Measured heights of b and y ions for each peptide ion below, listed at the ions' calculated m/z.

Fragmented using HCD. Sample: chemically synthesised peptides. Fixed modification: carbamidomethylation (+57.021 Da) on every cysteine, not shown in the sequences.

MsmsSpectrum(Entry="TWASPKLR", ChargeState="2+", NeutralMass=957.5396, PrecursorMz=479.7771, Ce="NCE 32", msms={175.119: (700, "y1"), 257.179: (300, "y4++"), 288.134: (2700, "b2"), 288.203: (100, "y2"), 300.695: (400, "y5++"), 336.214: (200, "y6++"), 359.171: (500, "b3"), 416.298: (100, "y3"), 429.253: (800, "y7++"), 513.351: (2000, "y4"), 600.383: (2800, "y5"), 671.420: (10000, "y6"), 857.499: (300, "y7")})

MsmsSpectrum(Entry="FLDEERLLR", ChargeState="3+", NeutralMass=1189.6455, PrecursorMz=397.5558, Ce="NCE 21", msms={261.160: (500, "b2"), 343.719: (500, "y5++"), 408.240: (600, "y6++"), 465.754: (10000, "y7++"), 522.296: (5098, "y8++")})

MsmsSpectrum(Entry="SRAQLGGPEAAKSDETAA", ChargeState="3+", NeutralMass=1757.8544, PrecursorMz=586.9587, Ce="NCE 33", msms={161.092: (5000, "y2"), 244.140: (500, "b2"), 262.140: (400, "y3"), 307.174: (300, "b6++"), 315.178: (300, "b3"), 335.685: (500, "b7++"), 384.212: (600, "b8++"), 443.236: (2600, "b4"), 448.733: (1100, "b9++"), 484.251: (1100, "b10++"), 519.770: (400, "b11++"), 545.257: (500, "y11++"), 556.320: (2900, "b5"), 583.817: (200, "b12++"), 602.278: (400, "y13++"), 613.342: (4399, "b6"), 627.333: (700, "b13++"), 670.363: (10000, "b7"), 684.847: (3201, "b14++"), 721.336: (500, "y7"), 749.368: (3000, "b15++"), 767.416: (200, "b8"), 792.373: (900, "y8"), 799.892: (1500, "b16++"), 835.411: (400, "b17++"), 863.411: (800, "y9"), 896.458: (2600, "b9"), 967.496: (2300, "b10"), 992.453: (200, "y10"), 1038.533: (4600, "b11"), 1089.506: (100, "y11"), 1166.628: (500, "b12")})

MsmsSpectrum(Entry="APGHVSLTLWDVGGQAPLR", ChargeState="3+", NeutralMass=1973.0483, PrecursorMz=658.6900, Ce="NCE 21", msms={175.119: (300, "y1"), 292.679: (200, "y5++"), 385.256: (1300, "y3"), 399.235: (1400, "y8++"), 438.751: (600, "b9++"), 456.293: (1500, "y4"), 456.749: (300, "y9++"), 531.790: (1300, "b10++"), 549.788: (1200, "y10++"), 584.352: (600, "y5"), 589.304: (7300, "b11++"), 638.838: (2200, "b12++"), 641.373: (2900, "y6"), 662.362: (400, "b7"), 667.349: (1100, "b13++"), 695.859: (200, "b14++"), 698.394: (10000, "y7"), 756.912: (1700, "y14++"), 759.889: (800, "b15++"), 763.410: (800, "b8"), 795.407: (900, "b16++"), 797.463: (1801, "y8"), 876.494: (2500, "b9"), 912.490: (2400, "y9"), 1062.573: (600, "b10"), 1098.569: (500, "y10"), 1177.600: (1700, "b11")})

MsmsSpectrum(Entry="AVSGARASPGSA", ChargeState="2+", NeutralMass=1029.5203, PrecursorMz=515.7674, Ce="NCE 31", msms={171.113: (3201, "b2"), 177.087: (1300, "y2"), 258.145: (300, "b3"), 331.161: (2100, "y4"), 418.193: (200, "y5"), 471.244: (500, "b11++"), 542.305: (200, "b6"), 613.342: (200, "b7"), 645.331: (100, "y7"), 700.374: (2500, "b8"), 716.369: (200, "y8"), 773.390: (1200, "y9"), 854.448: (1200, "b10"), 860.422: (10000, "y10"), 941.480: (300, "b11")})

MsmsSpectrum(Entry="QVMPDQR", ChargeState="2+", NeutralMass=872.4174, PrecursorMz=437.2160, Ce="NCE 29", msms={175.119: (900, "y1"), 228.134: (1400, "b2"), 258.132: (3799, "y4++"), 303.178: (10000, "y2"), 323.652: (500, "y5++"), 359.175: (200, "b3"), 418.204: (1100, "y3"), 515.257: (8501, "y4"), 646.298: (5601, "y5"), 745.366: (500, "y6")})

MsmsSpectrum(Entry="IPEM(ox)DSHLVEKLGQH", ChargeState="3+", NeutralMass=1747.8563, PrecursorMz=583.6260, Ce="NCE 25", msms={156.077: (3501, "y1"), 211.144: (1000, "b2"), 341.157: (1000, "y3"), 405.727: (500, "y7++"), 413.674: (2500, "b7++"), 454.241: (1000, "y4"), 462.269: (1500, "y8++"), 470.216: (2500, "b8++"), 519.750: (1500, "b9++"), 574.315: (3501, "y10++"), 582.336: (1000, "y5"), 602.249: (1500, "b5"), 648.319: (500, "b11++"), 705.346: (1500, "y12++"), 711.378: (2001, "y6"), 769.867: (4002, "y13++"), 797.401: (1500, "b14++"), 810.447: (2001, "y7"), 818.393: (10000, "y14++"), 826.340: (1000, "b7")})

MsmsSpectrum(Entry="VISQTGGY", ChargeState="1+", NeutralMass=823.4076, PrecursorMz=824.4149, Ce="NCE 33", msms={182.081: (2100, "y1"), 213.160: (10000, "b2"), 239.103: (5000, "y2"), 296.124: (2500, "y3"), 300.192: (2000, "b3"), 397.172: (8198, "y4"), 428.250: (1200, "b4"), 525.230: (1400, "y5"), 529.298: (2300, "b5"), 612.262: (2100, "y6")})

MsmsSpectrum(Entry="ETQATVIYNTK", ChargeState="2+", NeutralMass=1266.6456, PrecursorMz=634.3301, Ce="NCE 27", msms={147.113: (400, "y1"), 231.098: (900, "b2"), 248.160: (1000, "y2"), 359.156: (1300, "b3"), 362.203: (2200, "y3"), 419.737: (100, "y7++"), 430.193: (900, "b4"), 519.285: (800, "y9++"), 525.267: (6699, "y4"), 531.241: (400, "b5"), 569.809: (300, "y10++"), 630.309: (300, "b6"), 638.351: (9399, "y5"), 737.419: (6699, "y6"), 743.393: (100, "b7"), 838.467: (10000, "y7"), 909.504: (8101, "y8"), 1037.563: (2200, "y9")})

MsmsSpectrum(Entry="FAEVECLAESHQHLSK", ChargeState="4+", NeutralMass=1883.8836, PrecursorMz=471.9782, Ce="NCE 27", msms={147.113: (800, "y1"), 219.113: (1100, "b2"), 234.145: (1000, "y2"), 346.177: (500, "y9+++"), 347.229: (400, "y3"), 348.155: (1801, "b3"), 375.206: (600, "y6++"), 383.872: (200, "y10+++"), 418.722: (1700, "y7++"), 437.215: (600, "y11+++"), 447.224: (1200, "b4"), 483.244: (1801, "y8++"), 484.288: (400, "y4"), 513.252: (200, "y13+++"), 518.762: (10000, "y9++"), 575.304: (4099, "y10++"), 576.266: (1000, "b5"), 612.346: (500, "y5"), 655.320: (2200, "y11++"), 719.841: (900, "y12++"), 736.297: (1100, "b6"), 749.405: (300, "y6"), 769.375: (600, "y13++"), 836.437: (500, "y7"), 849.381: (200, "b7"), 965.480: (200, "y8"), 1036.517: (300, "y9")})